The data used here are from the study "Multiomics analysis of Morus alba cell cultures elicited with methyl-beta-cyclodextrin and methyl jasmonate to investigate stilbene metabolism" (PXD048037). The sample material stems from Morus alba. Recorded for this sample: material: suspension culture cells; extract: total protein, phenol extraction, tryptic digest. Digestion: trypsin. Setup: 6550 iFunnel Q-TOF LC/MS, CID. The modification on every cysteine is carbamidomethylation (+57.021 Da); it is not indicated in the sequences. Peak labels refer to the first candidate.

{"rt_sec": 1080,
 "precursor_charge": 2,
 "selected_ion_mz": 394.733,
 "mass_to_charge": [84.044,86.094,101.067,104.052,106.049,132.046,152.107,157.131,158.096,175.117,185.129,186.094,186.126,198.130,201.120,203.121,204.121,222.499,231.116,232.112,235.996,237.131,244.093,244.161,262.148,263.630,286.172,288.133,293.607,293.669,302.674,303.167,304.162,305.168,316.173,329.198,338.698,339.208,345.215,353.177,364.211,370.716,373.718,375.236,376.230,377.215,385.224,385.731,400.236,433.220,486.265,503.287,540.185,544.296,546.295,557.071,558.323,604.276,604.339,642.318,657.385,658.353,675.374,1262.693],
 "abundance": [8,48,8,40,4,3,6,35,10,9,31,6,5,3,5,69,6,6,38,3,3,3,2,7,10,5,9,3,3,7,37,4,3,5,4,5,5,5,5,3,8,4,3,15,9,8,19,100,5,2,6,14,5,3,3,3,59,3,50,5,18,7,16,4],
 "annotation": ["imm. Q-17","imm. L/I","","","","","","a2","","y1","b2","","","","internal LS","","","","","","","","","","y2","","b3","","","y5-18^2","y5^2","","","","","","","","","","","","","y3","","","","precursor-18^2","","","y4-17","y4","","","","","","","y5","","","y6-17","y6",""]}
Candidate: LATQLSR
Confidence: confident
PTMs: none; Chemical formula: C33H61N11O11; Share of listed intensity explained: 48%; Bonds covered: 6 of 6; Protein match: Inosine-5'-monophosphate dehydrogenase (L484_019247, W9RD41); Location: 44-50; Neutral mass: 787.451 Da; Order not shown by the fragments: none